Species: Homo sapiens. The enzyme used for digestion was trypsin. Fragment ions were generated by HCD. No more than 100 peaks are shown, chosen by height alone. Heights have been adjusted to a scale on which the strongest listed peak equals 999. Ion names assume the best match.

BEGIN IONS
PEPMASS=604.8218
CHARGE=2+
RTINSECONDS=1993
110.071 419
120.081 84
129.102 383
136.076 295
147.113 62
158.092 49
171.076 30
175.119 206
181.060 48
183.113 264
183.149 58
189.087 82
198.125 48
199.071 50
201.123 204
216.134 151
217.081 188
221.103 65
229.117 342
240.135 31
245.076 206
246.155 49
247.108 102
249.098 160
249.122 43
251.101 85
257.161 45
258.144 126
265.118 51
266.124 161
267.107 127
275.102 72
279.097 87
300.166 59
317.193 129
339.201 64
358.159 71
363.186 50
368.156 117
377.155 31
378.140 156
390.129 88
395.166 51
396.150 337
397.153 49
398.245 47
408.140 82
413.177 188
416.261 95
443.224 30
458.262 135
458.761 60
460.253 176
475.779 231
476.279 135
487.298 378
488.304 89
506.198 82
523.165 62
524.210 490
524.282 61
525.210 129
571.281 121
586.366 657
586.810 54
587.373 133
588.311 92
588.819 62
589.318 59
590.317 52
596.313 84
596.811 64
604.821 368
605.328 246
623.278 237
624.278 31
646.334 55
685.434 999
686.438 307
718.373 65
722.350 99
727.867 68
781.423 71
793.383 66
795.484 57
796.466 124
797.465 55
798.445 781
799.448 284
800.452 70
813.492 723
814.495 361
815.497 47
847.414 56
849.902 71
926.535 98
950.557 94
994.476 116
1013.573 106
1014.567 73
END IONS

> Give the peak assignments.
175.119 = y1, 246.155 = y2, 317.193 = y3, 416.261 = y4, 487.298 = y5, 586.366 = y6, 685.434 = y7, 813.492 = y8, 950.557 = y9, 475.779 = y9^2, 396.150 = b3, 524.210 = b4, 623.278 = b5, 722.350 = b6, 793.383 = b7, 158.092 = y1-NH3, 300.166 = y3-NH3, 796.466 = y8-NH3, 378.140 = b3-H2O, 506.198 = b4-H2O, 368.156 = a3, 596.313 = p-NH3^2, 604.821 = p^2, 249.098 = int. EH-H2O, 266.124 = int. HQ, 267.107 = int. EH, 377.155 = int. EHQ-H2O, 395.166 = int. EHQ, 110.071 = imm H, 397.153 = b3 13C, 476.279 = y9^2 13C, 488.304 = y5 13C, 525.210 = b4 13C, 587.373 = y6 13C, 596.811 = p-NH3^2 13C, 605.328 = p^2 13C, 624.278 = b5 13C, 686.438 = y7 13C, 797.465 = y8-NH3 13C, 814.495 = y8 13C, 815.497 = y8 13C2

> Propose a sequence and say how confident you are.
(+42.01)-SEHQVVAVAAR
Conf.: 0.99

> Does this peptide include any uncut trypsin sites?
Zero missed sites.

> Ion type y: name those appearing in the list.
y1, y2, y3, y4, y5, y6, y7, y8 and y9.

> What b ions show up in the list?
b3, b4, b5, b6 and b7.